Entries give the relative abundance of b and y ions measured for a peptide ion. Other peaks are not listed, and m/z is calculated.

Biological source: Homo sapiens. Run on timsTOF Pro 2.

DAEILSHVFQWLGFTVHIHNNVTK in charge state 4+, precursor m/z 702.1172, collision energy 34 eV
316.114	14	b3
429.198	14	b4
481.762	22	y8^2+
506.759	34	b9^2+
531.296	20	y9^2+
542.282	13	b5
570.788	22	b10^2+
581.820	17	y10^2+
629.314	15	b6
655.354	10	y11^2+
663.828	46	b11^2+
683.865	100	y12^2+
712.374	12	y6
740.407	29	y13^2+
825.458	16	y7
833.447	34	y14^2+
865.441	13	b8
872.938	14	b15^2+
897.476	19	y15^2+
962.517	13	y8
971.010	20	y16^2+
1012.510	9	b9
1020.544	46	y17^2+
1089.074	11	y18^2+
1132.590	17	y19^2+
1140.568	12	b10
1326.648	26	b11
1366.723	7	y12

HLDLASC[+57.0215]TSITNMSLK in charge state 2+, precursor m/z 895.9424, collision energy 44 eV
251.150	95	b2
347.229	82	y3
366.177	94	b3
479.261	91	b4
797.361	83	b7
806.444	71	y7
893.476	54	y8
898.409	100	b8
985.441	48	b9
1241.586	84	y11
1312.624	30	y12
1540.734	22	y14

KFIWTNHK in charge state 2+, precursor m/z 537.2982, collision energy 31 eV
276.171	61	b2
284.172	68	y2
389.255	42	b3
398.215	37	y3
499.262	41	y4
575.334	23	b4
685.342	34	y5
790.425	33	b6
798.426	55	y6
927.484	33	b7
945.494	100	y7

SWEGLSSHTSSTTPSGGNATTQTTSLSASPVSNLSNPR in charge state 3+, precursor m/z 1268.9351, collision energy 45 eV
586.331	80	y5
700.374	99	y6
747.331	8	b7
787.406	70	y7
930.477	56	y18^2+
981.000	83	y19^2+
983.527	77	y9
1070.559	34	y10
1138.507	100	b23^2+
1141.596	47	y11
1222.604	52	y25^2+
1228.628	51	y12
1289.089	71	b26^2+
1367.168	8	y28^2+
1368.123	75	b28^2+
1411.639	66	b29^2+
1428.744	18	y14
1461.208	8	y30^2+
1545.682	65	b15

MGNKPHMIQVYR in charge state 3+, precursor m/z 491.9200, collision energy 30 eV
333.163	62	b6^2+
338.182	30	y2
437.251	29	y3
473.750	73	y7^2+
522.276	100	y8^2+
565.309	51	y4
586.324	48	y9^2+
643.345	59	y10^2+
665.319	43	b6
671.856	87	y11^2+
678.393	41	y5
796.359	25	b7
809.434	45	y6
946.493	36	y7
1043.546	40	y8

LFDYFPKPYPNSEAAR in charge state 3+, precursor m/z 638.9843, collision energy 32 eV
372.685	21	y7^2+
376.187	14	b3
446.236	20	y4
454.217	16	y8^2+
502.743	20	y9^2+
533.268	19	y5
539.250	13	b4
566.791	13	y10^2+
615.317	48	y11^2+
647.311	25	y6
686.318	4	b5
688.852	38	y12^2+
735.359	21	b12^2+
744.363	42	y7
770.383	16	y13^2+
783.371	17	b6
827.897	100	y14^2+
901.431	33	y15^2+
907.427	18	y8
1004.480	13	y9
1132.575	15	y10
1171.582	2	b9
1229.627	27	y11

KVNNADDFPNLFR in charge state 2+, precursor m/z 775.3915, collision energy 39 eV
322.187	100	y2
342.214	46	b3
642.321	43	b6
646.367	54	y5
757.348	79	b7
793.436	53	y6
904.416	30	b8
908.462	54	y7
1115.512	42	b10
1208.569	42	y10
1322.612	35	y11

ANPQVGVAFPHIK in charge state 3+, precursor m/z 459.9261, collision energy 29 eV
247.658	62	y4^2+
260.197	38	y2
283.140	40	b3
397.256	34	y3
494.309	71	y4
567.289	33	b6
596.846	41	y11^2+
641.377	48	y5
666.357	21	b7
712.414	100	y6
811.482	15	y7
868.504	21	y8
967.572	21	y9
1095.631	33	y10

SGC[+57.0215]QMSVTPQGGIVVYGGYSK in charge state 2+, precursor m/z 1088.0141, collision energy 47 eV
454.230	73	y4
511.251	100	y5
564.190	78	b5
651.223	65	b6
674.314	79	y6
750.291	55	b7
773.383	84	y7
851.339	53	b8
872.451	51	y8
1076.450	10	b10
1099.578	25	y11
1324.690	51	y13
1425.737	65	y14
1524.806	26	y15
1611.838	52	y16

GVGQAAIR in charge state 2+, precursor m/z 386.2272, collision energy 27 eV
342.177	98	b4
359.240	100	y3
430.277	35	y4
558.336	49	y5
615.357	76	y6